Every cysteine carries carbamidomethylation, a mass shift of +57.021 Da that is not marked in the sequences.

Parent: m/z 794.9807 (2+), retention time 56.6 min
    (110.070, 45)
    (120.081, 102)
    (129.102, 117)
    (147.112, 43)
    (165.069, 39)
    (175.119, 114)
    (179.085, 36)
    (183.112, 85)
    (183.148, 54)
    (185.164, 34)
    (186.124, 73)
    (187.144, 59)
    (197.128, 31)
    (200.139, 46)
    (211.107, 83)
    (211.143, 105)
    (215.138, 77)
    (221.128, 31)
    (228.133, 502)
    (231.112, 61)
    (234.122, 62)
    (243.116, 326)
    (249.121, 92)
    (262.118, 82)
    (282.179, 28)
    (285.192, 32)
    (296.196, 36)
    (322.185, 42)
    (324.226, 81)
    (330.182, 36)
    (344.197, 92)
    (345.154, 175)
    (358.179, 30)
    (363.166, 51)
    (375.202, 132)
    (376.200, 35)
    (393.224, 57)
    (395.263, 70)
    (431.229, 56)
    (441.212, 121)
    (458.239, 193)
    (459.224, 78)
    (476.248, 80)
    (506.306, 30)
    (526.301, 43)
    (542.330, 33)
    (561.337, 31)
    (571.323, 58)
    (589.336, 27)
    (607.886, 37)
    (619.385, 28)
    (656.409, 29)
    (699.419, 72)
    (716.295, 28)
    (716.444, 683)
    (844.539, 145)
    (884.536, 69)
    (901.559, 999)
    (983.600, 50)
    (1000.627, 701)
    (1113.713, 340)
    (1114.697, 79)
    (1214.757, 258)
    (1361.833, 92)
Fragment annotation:
175.119,y1
322.185,y2
393.224,y3
506.306,y4
619.385,y5
716.444,y6
844.539,y7
901.559,y8
1000.627,y9
1113.713,y10
1214.757,y11
607.886,y11++
1361.833,y12
228.133,b2
375.202,b3
476.248,b4
589.336,b5
542.330,b10++
376.200,y3-NH3
699.419,y6-NH3
884.536,y8-NH3
983.600,y9-NH3
211.107,b2-NH3
358.179,b3-NH3
458.239,b4-H2O
459.224,b4-NH3
571.323,b5-H2O
200.139,a2
561.337,a5
183.148,internal PL-CO
186.124,internal GK
187.144,internal TL-CO
197.128,internal TL-H2O
211.143,internal PL
215.138,internal TL
221.128,internal FT-CO
231.112,internal FT-H2O
234.122,internal NF-CO
249.121,internal FT
262.118,internal NF
285.192,internal VGK
324.226,internal PLL
345.154,internal NFT-H2O
363.166,internal NFT
395.263,internal PLLA
120.081,imm(F)
Sequence: LNFTLVGKPLLAFR [0.99]
Precursor mass error: -2.0 ppm; Matched intensity: 83%; Bonds covered: 12 of 13; Neutral mass: 1587.947 Da; Order not fixed by the main ion series: L1-N2

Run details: Experimental condition: run type: standard. Acquired with HCD fragmentation. The peptides are synthetic standards.